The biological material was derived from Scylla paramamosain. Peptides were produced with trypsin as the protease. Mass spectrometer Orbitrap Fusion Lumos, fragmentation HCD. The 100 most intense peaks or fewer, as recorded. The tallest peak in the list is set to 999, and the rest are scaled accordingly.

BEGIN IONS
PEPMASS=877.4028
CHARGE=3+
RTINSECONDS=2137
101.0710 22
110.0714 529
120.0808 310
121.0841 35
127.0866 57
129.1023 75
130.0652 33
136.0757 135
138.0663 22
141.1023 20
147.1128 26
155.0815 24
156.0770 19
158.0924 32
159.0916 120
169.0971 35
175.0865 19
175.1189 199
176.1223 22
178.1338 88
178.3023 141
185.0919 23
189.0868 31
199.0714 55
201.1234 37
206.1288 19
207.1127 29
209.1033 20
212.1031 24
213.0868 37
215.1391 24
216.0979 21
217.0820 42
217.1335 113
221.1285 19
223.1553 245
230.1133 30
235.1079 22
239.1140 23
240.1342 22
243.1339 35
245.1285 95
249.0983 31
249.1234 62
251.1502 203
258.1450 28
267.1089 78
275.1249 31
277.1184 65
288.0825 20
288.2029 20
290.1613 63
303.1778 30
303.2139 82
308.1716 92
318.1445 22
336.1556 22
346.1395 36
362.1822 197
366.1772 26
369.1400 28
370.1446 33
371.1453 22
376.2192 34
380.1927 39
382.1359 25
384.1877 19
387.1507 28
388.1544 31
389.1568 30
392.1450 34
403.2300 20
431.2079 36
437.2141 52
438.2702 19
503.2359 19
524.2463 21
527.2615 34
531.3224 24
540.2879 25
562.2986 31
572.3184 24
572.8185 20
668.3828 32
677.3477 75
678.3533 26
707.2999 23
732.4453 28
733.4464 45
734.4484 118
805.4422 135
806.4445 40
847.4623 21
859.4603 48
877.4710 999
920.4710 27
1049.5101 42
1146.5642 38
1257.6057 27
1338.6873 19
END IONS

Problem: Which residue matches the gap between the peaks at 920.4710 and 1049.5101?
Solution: It works out to 129.0391, which fits glutamate (E) (residue mass 129.0426).

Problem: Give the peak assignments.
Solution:
- y1, 147.1128
- y2, 303.2139
- y4, 531.3224
- y5, 668.3828
- y6, 805.4422
- y7, 920.4710
- y8, 1049.5101
- y10, 1257.6057
- b2, 251.1502
- b3, 380.1927
- b4, 527.2615
- y1-H2O, 129.1023
- b3-H2O, 362.1822
- a2, 223.1553
- int(HID), 366.1772
- int(HED), 382.1359
- int(PFW), 431.2079
- int(DHHI), 503.2359
- imm(H), 110.0714
- imm(F), 120.0808
- imm(W), 159.0916
- imm(F) iso1, 121.0841
- y6 iso1, 806.4445

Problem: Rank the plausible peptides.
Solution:
* HLEFPFWWDDAHEDHHIDRK (firm)